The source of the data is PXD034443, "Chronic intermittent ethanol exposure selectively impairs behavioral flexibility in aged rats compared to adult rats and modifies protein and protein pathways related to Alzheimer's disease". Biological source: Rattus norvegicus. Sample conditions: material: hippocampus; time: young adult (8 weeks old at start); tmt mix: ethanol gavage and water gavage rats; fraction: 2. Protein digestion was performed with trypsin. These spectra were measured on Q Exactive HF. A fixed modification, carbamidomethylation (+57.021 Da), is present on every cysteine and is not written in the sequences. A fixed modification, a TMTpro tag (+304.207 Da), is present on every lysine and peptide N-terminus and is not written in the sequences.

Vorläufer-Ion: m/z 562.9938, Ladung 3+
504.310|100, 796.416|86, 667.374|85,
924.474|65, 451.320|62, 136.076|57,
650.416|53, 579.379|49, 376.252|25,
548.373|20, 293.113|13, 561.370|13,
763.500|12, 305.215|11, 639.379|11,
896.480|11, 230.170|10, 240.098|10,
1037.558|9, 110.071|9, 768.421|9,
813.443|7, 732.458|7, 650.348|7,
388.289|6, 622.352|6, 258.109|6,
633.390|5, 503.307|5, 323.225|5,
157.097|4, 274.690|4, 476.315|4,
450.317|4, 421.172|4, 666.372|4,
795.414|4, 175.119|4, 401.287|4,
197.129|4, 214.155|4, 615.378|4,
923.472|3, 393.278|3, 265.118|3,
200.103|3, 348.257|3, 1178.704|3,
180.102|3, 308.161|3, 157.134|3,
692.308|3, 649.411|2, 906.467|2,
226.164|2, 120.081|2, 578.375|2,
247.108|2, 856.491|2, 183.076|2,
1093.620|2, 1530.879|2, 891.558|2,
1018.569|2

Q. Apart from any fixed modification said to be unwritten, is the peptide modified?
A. Nope.

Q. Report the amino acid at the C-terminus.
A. K (lysine).

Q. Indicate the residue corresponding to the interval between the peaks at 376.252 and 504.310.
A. Here the gap is 128.058, a match for glutamine (Q) with its residue mass of 128.059.

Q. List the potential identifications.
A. AQYEQLAQK
Confidence: confident

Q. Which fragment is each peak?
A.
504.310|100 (b2), 796.416|86 (b4), 667.374|85 (b3),
924.474|65 (b5), 451.320|62 (y1), 136.076|57 (immonium Y),
650.416|53 (y3), 579.379|49 (y2), 376.252|25 (b1),
548.373|20 (?), 293.113|13 (internal YE), 561.370|13 (y2-H2O),
763.500|12 (y4), 305.215|11 (intact tag), 639.379|11 (a3),
896.480|11 (a5), 230.170|10 (?), 240.098|10 (internal EQ-H2O),
1037.558|9 (b6), 110.071|9 (?), 768.421|9 (a4),
813.443|7 (?), 732.458|7 (?), 650.348|7 (b3-NH3),
388.289|6 (?), 622.352|6 (?), 258.109|6 (internal EQ),
633.390|5 (y3-NH3), 503.307|5 (?), 323.225|5 (?),
157.097|4 (?), 274.690|4 (?), 476.315|4 (a2),
450.317|4 (?), 421.172|4 (internal QYE), 666.372|4 (?),
795.414|4 (?), 175.119|4 (?), 401.287|4 (?),
197.129|4 (?), 214.155|4 (?), 615.378|4 (?),
923.472|3 (?), 393.278|3 (?), 265.118|3 (internal YE-CO),
200.103|3 (internal AQ), 348.257|3 (a1), 1178.704|3 (?),
180.102|3 (?), 308.161|3 (?), 157.134|3 (?),
692.308|3 (?), 649.411|2 (?), 906.467|2 (b5-H2O),
226.164|2 (y1^2), 120.081|2 (?), 578.375|2 (?),
247.108|2 (?), 856.491|2 (?), 183.076|2 (?),
1093.620|2 (?), 1530.879|2 (?), 891.558|2 (y5),
1018.569|2 (?)

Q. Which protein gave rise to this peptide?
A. Keratin, type I cytoskeletal 18 (Krt18, Q5BJY9), residues 247 to 255.

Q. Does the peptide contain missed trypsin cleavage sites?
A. No, none.

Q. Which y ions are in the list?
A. y1, y2, y3, y4 and y5.